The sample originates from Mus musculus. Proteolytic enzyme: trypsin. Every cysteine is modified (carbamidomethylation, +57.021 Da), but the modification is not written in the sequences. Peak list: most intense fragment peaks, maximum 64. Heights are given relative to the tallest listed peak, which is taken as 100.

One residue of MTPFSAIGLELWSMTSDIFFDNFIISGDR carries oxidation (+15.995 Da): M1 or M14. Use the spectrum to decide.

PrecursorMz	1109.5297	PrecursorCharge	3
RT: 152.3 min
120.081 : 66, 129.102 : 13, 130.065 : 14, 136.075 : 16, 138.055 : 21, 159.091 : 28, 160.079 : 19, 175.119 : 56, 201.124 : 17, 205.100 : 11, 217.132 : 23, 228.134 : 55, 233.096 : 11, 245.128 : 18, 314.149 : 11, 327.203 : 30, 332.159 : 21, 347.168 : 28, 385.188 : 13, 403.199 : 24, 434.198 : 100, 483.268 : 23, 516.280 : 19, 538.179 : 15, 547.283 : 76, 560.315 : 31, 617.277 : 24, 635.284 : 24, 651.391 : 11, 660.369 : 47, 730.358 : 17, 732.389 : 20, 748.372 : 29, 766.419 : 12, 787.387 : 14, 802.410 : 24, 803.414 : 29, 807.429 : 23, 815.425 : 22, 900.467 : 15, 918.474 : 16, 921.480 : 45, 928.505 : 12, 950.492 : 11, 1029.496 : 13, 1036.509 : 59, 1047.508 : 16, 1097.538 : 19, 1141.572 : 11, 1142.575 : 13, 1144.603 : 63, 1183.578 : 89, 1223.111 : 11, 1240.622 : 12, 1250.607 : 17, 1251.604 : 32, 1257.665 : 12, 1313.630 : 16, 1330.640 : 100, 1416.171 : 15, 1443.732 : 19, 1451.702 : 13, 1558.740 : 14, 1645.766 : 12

The peptide is MTPFSAIGLELWSM(ox)TSDIFFDNFIISGDR; the site is M14. M14 fits b6 at 635.284, b7 at 748.372 and b9 at 918.474; the alternative, M1, fails to.

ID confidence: 99%
What each peak is:
- 120.081: immonium F
- 159.091: immonium W
- 175.119: y1
- 201.124: internal IS
- 205.100: a2
- 217.132: internal PF-CO
- 233.096: b2
- 245.128: internal PF
- 314.149: internal PFS-H2O
- 332.159: internal PFS
- 347.168: y3
- 403.199: internal PFSA
- 434.198: y4
- 516.280: internal PFSAI
- 547.283: y5
- 617.277: b6-H2O
- 635.284: b6
- 660.369: y6
- 730.358: b7-H2O
- 748.372: b7
- 787.387: b8-H2O
- 807.429: y7
- 900.467: b9-H2O
- 918.474: b9
- 921.480: y8
- 1029.496: b10-H2O
- 1036.509: y9
- 1047.508: b10
- 1142.575: b11-H2O
- 1183.578: y10
- 1313.630: y11-NH3
- 1330.640: y11
- 1443.732: y12
- 1558.740: y13
- 1645.766: y14